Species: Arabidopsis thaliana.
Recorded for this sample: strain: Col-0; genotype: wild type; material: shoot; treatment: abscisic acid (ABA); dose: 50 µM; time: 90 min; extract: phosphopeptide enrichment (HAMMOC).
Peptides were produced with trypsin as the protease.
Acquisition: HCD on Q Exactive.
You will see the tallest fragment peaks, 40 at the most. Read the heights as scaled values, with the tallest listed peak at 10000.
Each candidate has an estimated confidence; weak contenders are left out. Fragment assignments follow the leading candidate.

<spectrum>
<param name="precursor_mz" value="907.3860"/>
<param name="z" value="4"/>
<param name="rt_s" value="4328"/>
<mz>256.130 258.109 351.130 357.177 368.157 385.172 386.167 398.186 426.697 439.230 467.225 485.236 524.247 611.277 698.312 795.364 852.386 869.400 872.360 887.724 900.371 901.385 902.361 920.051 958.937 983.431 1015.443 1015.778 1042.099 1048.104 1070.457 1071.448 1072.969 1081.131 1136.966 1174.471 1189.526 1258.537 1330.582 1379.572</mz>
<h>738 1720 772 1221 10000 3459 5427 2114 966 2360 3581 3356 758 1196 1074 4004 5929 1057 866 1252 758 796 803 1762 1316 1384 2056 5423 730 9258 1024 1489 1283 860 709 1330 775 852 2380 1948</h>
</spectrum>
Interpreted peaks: 368.157 b3-H2O, 1048.104 y29³⁺, 852.386 y8, 386.167 b3, 795.364 y7, 467.225 b4-H2O, 385.172 int(PSAE), 485.236 b4, 1330.582 y25-H3PO4²⁺, 398.186 y7²⁺, 1015.443 y19-H2O²⁺, 1379.572 y25²⁺, 920.051 y25³⁺, 258.109 b2, 983.431 y9, 958.937 y18²⁺, 1072.969 y20²⁺, 611.277 y5, 698.312 y6, 869.400 b8, 1070.457 y10, 426.697 y8²⁺, 1081.131 y30³⁺, 1258.537 y12, 524.247 y4, 256.130 int(PSA)
Suggested sequence: EQQVPSAEPGEYS(ph)PMPHHSSLSTSMGPSSYEGR
Estimated probability: 85%
Other contenders: something unlisted (15%)
Modified residues: phosphorylation on S13; Chemical formula: C149H225N42O58PS2; Precursor error: +0.6 ppm; Matched intensity: 78%; Precursor neutral mass: 3625.515 Da; Stretches of unproven order: E1-Q2, P5-E8, P9-S13, P14-M15, P16-L21, S22-T23, Y30-R33